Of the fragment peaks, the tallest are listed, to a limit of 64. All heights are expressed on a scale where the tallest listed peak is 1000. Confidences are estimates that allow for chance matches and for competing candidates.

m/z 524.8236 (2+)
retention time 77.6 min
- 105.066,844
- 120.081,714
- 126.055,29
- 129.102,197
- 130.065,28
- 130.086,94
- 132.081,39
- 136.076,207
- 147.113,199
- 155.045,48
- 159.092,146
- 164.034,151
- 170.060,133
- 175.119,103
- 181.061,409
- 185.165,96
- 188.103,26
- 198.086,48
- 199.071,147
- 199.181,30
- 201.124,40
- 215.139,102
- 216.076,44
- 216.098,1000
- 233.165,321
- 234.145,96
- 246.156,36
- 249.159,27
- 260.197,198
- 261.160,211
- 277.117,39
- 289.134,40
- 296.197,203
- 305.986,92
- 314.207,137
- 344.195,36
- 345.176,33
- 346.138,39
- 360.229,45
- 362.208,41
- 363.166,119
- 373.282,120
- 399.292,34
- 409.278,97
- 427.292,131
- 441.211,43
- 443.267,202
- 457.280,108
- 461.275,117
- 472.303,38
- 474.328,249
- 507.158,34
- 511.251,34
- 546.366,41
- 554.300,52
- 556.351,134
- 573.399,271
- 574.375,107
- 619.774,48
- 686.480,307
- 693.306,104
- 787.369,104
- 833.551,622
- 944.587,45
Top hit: SQFIVTLIK (99%)
Chemical formula: C50H85N11O13 | Monoisotopic mass: 1047.6328 Da | Precursor mass error: -0.2 ppm | From protein: Uncharacterized protein (CD630_08070, Q18A06) | Position in protein: 61-69 | Neutral mass: 1047.633 Da | Order taken from the database: S1-Q2
Interpreted peaks: immonium F at 120.081, y1-18 at 129.102, y1-17 at 130.086, y1 at 147.113, a2 at 188.103, b2-18 at 198.086, b2-17 at 199.071, int VT at 201.124, int TL at 215.139, b2 at 216.098, int FI-28 at 233.165, y2 at 260.197, int FI at 261.160, int IVT-18 at 296.197, int IVT at 314.207, b3-17 at 346.138, int FIV at 360.229, b3 at 363.166, y3 at 373.282, int IVTL at 427.292, int FIVT at 461.275, y8-18(2+) at 472.303, y4 at 474.328, y5 at 573.399, y6 at 686.480, y7 at 833.551, y8-17 at 944.587

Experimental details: In terms of species, the sample is from Clostridioides difficile 630. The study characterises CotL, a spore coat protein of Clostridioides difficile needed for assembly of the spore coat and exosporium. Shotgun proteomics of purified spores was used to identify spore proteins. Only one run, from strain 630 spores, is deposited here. The sample: strain: 630; material: spores; extract: total spore proteins, urea 8 M. Digestion was done with trypsin. The spectra come from Q Exactive HF, and fragmentation was by HCD.